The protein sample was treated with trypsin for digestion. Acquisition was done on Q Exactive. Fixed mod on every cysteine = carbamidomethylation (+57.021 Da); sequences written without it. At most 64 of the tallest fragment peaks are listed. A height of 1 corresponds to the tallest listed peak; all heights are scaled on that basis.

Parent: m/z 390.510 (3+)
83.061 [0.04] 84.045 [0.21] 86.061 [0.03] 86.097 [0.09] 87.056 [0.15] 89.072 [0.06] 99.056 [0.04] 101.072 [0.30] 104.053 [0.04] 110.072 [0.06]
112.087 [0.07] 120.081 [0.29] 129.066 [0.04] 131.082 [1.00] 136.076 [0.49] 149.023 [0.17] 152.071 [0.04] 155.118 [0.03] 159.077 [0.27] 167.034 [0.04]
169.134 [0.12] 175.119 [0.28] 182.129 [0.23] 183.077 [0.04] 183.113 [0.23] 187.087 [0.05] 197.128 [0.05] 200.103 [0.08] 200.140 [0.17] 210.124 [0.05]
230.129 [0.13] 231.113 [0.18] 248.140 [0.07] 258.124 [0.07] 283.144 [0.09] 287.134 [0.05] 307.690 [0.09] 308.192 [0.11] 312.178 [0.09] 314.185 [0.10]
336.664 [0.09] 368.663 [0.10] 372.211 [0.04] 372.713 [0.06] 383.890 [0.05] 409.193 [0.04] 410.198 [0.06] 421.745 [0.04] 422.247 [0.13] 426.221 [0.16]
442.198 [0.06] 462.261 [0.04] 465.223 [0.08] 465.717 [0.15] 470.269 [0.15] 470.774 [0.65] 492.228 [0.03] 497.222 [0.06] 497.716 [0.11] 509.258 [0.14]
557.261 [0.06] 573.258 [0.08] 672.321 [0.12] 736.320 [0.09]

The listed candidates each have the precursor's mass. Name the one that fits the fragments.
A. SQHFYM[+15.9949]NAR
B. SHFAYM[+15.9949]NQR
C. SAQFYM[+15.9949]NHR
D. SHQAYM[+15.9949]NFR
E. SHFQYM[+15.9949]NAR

Candidate C.

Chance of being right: 99%
Labelled peaks:
ion	m/z
immonium Q-NH3	84.05
immonium N	87.06
immonium Q	101.07
immonium M	104.05
immonium H	110.07
immonium R-NH3	112.09
immonium F	120.08
a2	131.08
immonium Y	136.08
b2	159.08
y1	175.12
b3	287.13
y2	312.18
y5-CH4SO(2+)	336.66
y5(2+)	368.66
y3-NH3	409.19
y6-CH4SO(2+)	410.20
y3	426.22
y6(2+)	442.20
y7-NH3(2+)	497.72
y4-CH4SO	509.26
y4	573.26
y5-CH4SO	672.32
y5	736.32